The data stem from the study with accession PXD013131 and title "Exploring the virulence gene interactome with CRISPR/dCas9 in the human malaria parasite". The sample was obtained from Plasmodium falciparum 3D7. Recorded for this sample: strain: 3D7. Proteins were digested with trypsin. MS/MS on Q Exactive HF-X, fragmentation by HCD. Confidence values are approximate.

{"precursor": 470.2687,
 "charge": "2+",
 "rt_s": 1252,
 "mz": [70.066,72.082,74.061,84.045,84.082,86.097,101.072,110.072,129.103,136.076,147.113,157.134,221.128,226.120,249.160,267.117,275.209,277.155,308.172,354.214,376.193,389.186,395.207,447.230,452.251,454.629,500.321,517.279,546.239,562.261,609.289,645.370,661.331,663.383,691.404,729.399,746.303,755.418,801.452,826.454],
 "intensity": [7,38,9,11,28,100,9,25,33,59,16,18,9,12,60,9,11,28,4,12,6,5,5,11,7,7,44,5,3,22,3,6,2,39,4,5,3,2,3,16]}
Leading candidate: IYYPQKK
Assignment confidence: 95%
Chemical formula: C46H70N10O11
Monoisotopic mass: 938.5226 Da
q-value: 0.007
Taxon: Plasmodium falciparum
Measured neutral mass: 938.523 Da
Order taken from the database: P4-Q5
Annotation:
147.113: y1
275.209: y2
500.321: y4
663.383: y5
826.454: y6
277.155: b2
129.103: y1-H2O
249.160: a2
226.120: internal-PQ
354.214: internal-PQK
389.186: internal-YPQ
517.279: internal-YPQK
70.066: immonium P
84.045: immonium Q-NH3
84.082: immonium K-NH3
86.097: immonium L/I
101.072: immonium Q
136.076: immonium Y